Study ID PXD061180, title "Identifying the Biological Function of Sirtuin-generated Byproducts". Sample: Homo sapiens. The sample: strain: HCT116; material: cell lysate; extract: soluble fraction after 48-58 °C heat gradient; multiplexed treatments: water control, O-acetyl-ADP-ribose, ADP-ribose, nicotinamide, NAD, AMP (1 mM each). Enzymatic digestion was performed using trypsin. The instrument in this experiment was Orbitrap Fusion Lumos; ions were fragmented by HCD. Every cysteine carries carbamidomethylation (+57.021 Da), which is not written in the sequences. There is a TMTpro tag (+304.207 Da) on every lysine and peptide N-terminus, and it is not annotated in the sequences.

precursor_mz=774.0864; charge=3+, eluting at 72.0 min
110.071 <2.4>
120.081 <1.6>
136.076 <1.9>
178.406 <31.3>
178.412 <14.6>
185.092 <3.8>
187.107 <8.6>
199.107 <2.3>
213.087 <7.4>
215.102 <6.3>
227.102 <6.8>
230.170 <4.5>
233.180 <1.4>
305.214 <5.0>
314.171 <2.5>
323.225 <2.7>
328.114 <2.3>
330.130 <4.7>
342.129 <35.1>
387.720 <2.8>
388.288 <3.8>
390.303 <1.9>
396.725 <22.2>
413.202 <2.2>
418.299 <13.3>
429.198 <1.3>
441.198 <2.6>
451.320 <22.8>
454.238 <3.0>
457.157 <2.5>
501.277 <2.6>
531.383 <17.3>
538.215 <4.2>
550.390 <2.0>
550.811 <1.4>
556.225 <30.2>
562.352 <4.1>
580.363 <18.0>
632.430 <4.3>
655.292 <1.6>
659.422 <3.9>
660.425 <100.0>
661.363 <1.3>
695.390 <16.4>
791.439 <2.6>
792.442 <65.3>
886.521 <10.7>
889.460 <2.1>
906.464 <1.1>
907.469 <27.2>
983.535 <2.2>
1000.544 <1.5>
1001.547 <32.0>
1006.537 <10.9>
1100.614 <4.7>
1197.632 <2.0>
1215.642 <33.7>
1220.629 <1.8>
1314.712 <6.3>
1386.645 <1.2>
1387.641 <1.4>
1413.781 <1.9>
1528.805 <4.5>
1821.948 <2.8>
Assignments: [(451.320, "y1"), (580.363, "y2"), (695.390, "y3"), (792.442, "y4"), (396.725, "y4++"), (907.469, "y5"), (454.238, "y5++"), (1006.537, "y6"), (1220.629, "y8"), (418.299, "b1"), (531.383, "b2"), (660.425, "b3"), (886.521, "b5"), (1001.547, "b6"), (1100.614, "b7"), (1215.642, "b8"), (1314.712, "b9"), (1413.781, "b10"), (1528.805, "b11"), (562.352, "y2-H2O"), (387.720, "y4-H2O++"), (889.460, "y5-H2O"), (983.535, "b6-H2O"), (1197.632, "b8-H2O"), (390.303, "a1"), (632.430, "a3"), (185.092, "internal-DP-CO"), (187.107, "internal-DV-CO"), (199.107, "internal-EP-CO"), (213.087, "internal-DP"), (215.102, "internal-DV"), (227.102, "internal-EP"), (314.171, "internal-VDV"), (328.114, "internal-DPD"), (330.130, "internal-DVD"), (342.129, "internal-PED"), (429.198, "internal-DVDV"), (441.198, "internal-PEDV"), (457.157, "internal-DPDE"), (556.225, "internal-PEDVD"), (655.292, "internal-PEDVDV"), (305.214, "whole tag")]
Candidate peptides: {"LLEPEDVDVVDPDEK": "99%"}
Mods: only the fixed ones
Mass error: +1.3 ppm
Explained intensity: 86%
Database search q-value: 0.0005
Protein match: Nesprin-2 (SYNE2, Q8WXH0)
Protein positions: 258-272
Organism: Homo sapiens